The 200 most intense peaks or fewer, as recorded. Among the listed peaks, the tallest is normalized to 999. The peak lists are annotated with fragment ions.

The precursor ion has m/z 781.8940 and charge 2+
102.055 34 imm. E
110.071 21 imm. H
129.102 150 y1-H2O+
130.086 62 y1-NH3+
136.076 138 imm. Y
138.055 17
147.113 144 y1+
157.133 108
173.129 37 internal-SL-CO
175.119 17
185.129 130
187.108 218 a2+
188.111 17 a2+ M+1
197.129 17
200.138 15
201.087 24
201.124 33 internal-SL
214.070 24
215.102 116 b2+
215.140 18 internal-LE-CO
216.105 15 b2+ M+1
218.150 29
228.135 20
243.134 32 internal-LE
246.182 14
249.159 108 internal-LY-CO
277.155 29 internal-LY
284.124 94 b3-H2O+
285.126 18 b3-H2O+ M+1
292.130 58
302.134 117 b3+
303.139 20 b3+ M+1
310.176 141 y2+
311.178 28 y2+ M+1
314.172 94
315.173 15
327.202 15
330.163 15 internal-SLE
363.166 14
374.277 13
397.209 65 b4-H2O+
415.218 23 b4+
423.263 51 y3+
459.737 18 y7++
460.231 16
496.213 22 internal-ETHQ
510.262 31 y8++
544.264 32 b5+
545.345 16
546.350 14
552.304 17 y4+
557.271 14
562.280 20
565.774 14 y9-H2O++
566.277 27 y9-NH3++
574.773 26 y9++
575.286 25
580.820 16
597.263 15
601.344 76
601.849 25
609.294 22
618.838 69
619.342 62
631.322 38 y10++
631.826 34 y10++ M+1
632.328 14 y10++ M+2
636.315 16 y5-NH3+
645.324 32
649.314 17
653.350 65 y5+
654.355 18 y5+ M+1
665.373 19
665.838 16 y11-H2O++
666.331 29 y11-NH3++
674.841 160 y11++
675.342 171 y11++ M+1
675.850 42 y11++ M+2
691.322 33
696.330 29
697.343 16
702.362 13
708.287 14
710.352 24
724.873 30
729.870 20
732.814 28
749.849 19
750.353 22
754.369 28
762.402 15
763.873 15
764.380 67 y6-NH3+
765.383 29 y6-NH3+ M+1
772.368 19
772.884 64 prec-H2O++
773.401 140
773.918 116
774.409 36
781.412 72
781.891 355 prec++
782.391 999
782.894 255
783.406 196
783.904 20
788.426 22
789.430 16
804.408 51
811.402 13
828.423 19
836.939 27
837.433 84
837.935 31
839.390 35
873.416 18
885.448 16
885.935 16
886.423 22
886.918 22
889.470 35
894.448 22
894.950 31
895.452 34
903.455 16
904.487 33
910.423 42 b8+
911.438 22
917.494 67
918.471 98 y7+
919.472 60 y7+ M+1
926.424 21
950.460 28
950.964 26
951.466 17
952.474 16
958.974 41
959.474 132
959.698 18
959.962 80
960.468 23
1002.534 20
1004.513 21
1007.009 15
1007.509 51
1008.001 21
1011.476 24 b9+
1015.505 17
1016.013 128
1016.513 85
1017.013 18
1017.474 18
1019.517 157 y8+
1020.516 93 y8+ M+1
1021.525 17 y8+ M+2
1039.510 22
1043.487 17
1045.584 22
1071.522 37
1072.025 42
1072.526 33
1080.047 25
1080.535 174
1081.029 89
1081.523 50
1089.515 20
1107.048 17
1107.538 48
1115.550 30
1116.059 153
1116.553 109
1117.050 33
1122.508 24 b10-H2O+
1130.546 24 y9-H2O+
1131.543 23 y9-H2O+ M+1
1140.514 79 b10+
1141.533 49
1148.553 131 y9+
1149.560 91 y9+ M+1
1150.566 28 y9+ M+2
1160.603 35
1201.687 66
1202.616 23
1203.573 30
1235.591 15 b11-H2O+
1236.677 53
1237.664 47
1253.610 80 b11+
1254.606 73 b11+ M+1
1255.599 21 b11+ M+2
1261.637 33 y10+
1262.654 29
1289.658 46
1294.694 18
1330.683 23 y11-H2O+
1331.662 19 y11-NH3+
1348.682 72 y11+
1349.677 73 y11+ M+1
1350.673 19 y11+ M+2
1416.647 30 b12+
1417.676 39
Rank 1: DVSLETHQTELYK, probability 99%
Mods: none | Error: +7.1 ppm | Intensity explained: 42% | Bond coverage: 10 of 12 | Taxon: Cellulophaga lytica | Measured neutral mass: 1561.773 Da

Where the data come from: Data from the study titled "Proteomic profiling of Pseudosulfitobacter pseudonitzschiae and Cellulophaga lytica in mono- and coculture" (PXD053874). Organisms in this study: Cellulophaga lytica and Pseudosulfitobacter pseudonitzschiae. Conditions of this sample: material: cells from agar colonies; medium: RMAR agar (1.2% agar). The proteins were cleaved with trypsin. Spectra from Orbitrap Exploris 480, fragmentation method HCD.